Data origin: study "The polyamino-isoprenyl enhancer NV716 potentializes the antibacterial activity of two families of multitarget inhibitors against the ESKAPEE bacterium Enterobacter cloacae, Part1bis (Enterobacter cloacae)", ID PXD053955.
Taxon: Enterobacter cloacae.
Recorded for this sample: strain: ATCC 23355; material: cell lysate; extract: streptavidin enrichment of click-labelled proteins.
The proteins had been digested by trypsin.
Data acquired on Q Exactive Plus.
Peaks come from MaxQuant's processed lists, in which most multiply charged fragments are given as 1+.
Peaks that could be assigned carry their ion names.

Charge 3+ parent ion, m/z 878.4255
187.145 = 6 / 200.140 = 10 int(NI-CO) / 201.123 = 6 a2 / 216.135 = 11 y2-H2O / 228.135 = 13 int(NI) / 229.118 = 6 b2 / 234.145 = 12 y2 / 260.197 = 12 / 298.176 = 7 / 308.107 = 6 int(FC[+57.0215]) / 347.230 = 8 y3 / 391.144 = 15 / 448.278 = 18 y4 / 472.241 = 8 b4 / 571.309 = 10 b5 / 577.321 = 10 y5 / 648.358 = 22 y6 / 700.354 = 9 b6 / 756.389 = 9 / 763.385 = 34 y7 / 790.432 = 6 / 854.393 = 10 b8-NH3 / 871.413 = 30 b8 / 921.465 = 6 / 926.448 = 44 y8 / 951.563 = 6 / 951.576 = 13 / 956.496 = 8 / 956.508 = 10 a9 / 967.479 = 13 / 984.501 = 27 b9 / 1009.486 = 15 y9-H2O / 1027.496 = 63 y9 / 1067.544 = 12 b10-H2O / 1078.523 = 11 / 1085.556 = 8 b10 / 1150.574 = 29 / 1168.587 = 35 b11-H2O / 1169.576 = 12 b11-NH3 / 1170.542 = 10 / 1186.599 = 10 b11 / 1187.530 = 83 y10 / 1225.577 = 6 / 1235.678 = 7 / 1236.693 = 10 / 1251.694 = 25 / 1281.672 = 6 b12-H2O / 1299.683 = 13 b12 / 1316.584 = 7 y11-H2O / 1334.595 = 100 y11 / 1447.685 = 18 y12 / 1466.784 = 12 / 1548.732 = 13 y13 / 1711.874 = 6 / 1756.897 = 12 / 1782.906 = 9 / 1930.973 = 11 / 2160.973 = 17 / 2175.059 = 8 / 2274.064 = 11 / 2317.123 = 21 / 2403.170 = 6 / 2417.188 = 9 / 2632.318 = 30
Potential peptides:
#1 VEKDVEGNITTIFC[+57.0215]TYDAETLSK: confident
Modified residues: carbamidomethylation on C14; Chemical formula: C114H181N27O42S; Calculated mass: 2632.2578 Da; Precursor error: -1.2 ppm; Bond coverage: 18 of 22; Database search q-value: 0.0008; Protein match: Glutamine--tRNA ligase (glnS, A0A7H8UJB4); Location: 423-445; Organism: Enterobacter cloacae; Neutral mass: 2632.255 Da